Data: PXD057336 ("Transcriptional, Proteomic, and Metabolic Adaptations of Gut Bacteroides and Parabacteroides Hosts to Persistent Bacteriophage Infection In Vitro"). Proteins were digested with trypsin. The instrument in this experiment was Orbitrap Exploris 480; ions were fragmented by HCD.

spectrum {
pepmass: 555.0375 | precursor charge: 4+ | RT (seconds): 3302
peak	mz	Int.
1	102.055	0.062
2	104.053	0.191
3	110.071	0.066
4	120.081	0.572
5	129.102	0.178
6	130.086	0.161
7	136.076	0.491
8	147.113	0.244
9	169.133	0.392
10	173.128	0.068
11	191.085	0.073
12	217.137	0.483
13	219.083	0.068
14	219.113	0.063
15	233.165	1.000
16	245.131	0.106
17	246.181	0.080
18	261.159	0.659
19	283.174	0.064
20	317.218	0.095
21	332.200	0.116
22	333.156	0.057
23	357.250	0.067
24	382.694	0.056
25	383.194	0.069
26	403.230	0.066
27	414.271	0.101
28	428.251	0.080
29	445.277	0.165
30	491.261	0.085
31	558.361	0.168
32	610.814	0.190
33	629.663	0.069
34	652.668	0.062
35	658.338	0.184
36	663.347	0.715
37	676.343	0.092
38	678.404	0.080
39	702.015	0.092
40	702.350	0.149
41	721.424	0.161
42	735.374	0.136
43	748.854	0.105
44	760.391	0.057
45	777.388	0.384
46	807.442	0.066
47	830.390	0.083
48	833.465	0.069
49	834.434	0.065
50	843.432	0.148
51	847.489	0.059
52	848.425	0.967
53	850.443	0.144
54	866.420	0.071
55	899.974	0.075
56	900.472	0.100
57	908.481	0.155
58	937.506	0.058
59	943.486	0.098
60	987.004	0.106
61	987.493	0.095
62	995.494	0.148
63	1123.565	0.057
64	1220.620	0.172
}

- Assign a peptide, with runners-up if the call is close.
  IMSSLEAKHPGESEYLQAVK (confidence 0.99)

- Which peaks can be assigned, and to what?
  imm(Y) at 136.076, a2 at 217.137, y1 at 147.113, imm(M) at 104.053, y11++ at 610.814, y18+++ at 658.338, y1-H2O at 129.102, y11 at 1220.620, y5 at 558.361, y4 at 445.277, y6 at 721.424, y1-NH3 at 130.086, y19+++ iso1 at 702.350, y15++ at 843.432, b2 at 245.131, y18++ at 987.004, b14++ at 748.854, y16++ iso1 at 900.472, y17++ at 943.486, y3 at 317.218, y19+++ at 702.015, b15++ at 830.390, y4-NH3 at 428.251, y2 at 246.181, y16++ at 899.974, imm(H) at 110.071, imm(E) at 102.055, y8 at 937.506, y10 at 1123.565
Probably mixed in: LFANPYNAAK (2+, m/z 554.79): b2 at 261.159, b3 at 332.200, y4 at 403.230, y6 at 663.347, y7 at 777.388, y8 at 848.425, y9 at 995.494